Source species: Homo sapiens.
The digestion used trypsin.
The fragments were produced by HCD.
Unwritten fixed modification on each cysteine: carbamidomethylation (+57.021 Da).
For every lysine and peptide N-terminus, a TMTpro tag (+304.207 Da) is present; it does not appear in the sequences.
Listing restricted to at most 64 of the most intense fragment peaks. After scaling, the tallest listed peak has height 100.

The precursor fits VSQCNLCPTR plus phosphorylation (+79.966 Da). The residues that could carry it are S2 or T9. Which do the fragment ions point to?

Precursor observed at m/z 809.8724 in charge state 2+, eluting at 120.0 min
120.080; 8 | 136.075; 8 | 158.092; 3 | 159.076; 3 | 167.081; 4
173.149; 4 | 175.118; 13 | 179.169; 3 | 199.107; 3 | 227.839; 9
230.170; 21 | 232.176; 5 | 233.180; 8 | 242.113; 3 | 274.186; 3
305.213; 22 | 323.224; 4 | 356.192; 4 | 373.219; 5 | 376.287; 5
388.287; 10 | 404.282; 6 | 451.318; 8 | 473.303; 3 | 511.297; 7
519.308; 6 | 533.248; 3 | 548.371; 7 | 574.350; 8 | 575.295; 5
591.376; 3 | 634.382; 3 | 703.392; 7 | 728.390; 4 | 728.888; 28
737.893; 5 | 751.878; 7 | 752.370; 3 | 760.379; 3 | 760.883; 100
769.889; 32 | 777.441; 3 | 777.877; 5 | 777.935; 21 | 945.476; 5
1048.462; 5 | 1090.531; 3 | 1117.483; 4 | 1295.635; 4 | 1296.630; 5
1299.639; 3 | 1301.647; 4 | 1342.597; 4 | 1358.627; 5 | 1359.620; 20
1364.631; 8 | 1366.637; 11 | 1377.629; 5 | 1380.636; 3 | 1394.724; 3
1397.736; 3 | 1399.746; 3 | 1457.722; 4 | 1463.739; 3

The modification resides on S2; written in full, VS[Phospho]QCNLCPTR. Compatible with y3 at 373.219, y6 at 760.379 and y8 at 1048.462: S2. Not compatible: T9.

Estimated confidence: firm, 99%
Ions assigned: y1 at 175.118 | y3 at 373.219 | y4 at 533.248 | y6 at 760.379 | y8 at 1048.462 | b1 at 404.282 | y1-NH3 at 158.092 | y3-NH3 at 356.192 | y9-H3PO4 at 1117.483 | b2-H3PO4 at 473.303 | a1 at 376.287 | precursor-H3PO4++ at 760.883 | whole tag at 305.213